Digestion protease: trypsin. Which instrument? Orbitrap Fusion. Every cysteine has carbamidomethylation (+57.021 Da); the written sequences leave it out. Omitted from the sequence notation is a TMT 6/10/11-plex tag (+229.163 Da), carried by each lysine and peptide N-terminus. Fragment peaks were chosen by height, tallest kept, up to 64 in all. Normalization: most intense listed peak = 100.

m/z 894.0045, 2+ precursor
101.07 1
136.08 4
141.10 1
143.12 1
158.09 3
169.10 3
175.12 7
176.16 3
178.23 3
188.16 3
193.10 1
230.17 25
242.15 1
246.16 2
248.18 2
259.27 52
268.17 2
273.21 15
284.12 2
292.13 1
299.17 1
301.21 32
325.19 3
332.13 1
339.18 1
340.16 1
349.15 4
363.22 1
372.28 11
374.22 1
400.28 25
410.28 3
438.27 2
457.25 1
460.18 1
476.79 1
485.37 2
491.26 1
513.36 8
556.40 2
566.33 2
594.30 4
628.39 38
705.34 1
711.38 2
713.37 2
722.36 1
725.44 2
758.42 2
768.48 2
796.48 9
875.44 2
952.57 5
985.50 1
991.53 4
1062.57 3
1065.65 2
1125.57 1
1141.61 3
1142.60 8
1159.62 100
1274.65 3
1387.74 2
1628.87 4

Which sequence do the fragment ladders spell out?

From precursor m/z 894.0045 and charge 2+, the neutral mass comes to 1785.994 Da.

y ions read from the C-terminal end; the starting point is water plus a proton (19.018):
y1 175.12: +156.10 = R
y2 246.16: +71.04 = A
y3 374.22: +128.06 = Q
y5 594.30: +220.08 = a mass that would fit G + Y
y6 722.36: +128.06 = Q
y(n) 991.53: +269.17 = a mass that would fit L/I + R
y(n) 1062.57: +71.04 = A
y(n) 1159.62: +97.05 = P
y(n) 1274.65: +115.03 = D
y(n) 1387.74: +113.09 = L/I
MH+ - last y ion: 399.26 = a mass that would fit A + V, or G + L/I, after taking off the terminal +229.16

Start at 1.007 (a proton) and follow the b series from the N-terminus:
b1 301.21: +300.20 = A with the terminal +229.16
b2 400.28: +99.07 = V
b3 513.36: +113.08 = L/I
b4 628.39: +115.03 = D
b5 725.44: +97.05 = P
b6 796.48: +71.04 = A
b(n) 952.57: +156.09 = a mass that would fit R, or G + V
b(n) 1065.65: +113.08 = L/I

These steps get as far as AVLDPA[156.09]LQ[220.08]QAR, leaving the gaps open. L is written for L/I.

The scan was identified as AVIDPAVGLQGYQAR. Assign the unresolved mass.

156.09: VG, 156.090 by calculation
220.08: GY, 220.085 by calculation
Whole peptide: calculated 1785.994 Da, measured 1785.994.

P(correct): 99%
Identified fragments:
175.12: y1
246.16: y2
374.22: y3
594.30: y5
722.36: y6
991.53: y9
1062.57: y10
1159.62: y11
1274.65: y12
1387.74: y13
301.21: b1
400.28: b2
513.36: b3
628.39: b4
725.44: b5
796.48: b6
952.57: b8
1065.65: b9
158.09: y1-NH3
705.34: y6-NH3
875.44: y8-NH3
1142.60: y11-NH3
273.21: a1
372.28: a2
485.37: a3
768.48: a6
141.10: internal PA-CO
169.10: internal PA
242.15: internal LQ
268.17: internal PAV
284.12: internal DPA
292.13: internal YQ
299.17: internal GLQ
325.19: internal PAVG
349.15: internal QGY
438.27: internal PAVGL
566.33: internal PAVGLQ
101.07: imm. Q
136.08: imm. Y
230.17: cleaved tag